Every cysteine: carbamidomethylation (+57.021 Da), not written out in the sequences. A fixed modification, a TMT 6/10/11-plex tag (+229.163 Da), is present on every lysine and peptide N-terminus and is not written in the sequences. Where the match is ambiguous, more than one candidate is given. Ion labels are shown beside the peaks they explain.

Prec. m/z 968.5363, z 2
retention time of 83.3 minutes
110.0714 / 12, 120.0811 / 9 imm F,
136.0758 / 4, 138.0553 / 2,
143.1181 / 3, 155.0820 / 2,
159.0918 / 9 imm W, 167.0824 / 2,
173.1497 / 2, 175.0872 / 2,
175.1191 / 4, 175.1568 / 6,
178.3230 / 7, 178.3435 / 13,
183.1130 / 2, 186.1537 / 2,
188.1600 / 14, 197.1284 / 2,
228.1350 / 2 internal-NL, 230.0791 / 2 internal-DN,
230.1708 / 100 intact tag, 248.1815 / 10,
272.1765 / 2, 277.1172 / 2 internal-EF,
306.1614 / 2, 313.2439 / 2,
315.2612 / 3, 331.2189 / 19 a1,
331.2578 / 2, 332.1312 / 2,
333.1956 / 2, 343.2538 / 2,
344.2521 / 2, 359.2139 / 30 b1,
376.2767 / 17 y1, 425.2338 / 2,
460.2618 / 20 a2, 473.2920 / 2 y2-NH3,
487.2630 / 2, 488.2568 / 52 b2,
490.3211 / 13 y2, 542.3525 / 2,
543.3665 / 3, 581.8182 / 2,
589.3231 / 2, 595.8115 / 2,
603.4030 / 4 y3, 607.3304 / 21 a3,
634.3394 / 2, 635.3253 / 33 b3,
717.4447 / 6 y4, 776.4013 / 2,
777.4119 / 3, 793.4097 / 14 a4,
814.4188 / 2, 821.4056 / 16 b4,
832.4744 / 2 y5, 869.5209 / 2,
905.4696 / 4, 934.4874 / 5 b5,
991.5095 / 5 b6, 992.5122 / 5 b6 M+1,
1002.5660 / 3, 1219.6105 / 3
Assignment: EEFWLGLDNLNK, 99%
PTMs: only the fixed ones
Molecular formula: C84[13C]8H140N18[15N]2O25
Precursor mass error: +3.8 ppm
Share of listed intensity explained: 73%
Bonds covered: 11 of 11
Source protein: Tenascin (TNC, P24821)

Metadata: The biological source of the sample is Homo sapiens. The proteins had been digested by trypsin. Acquisition: HCD on TripleTOF 5600.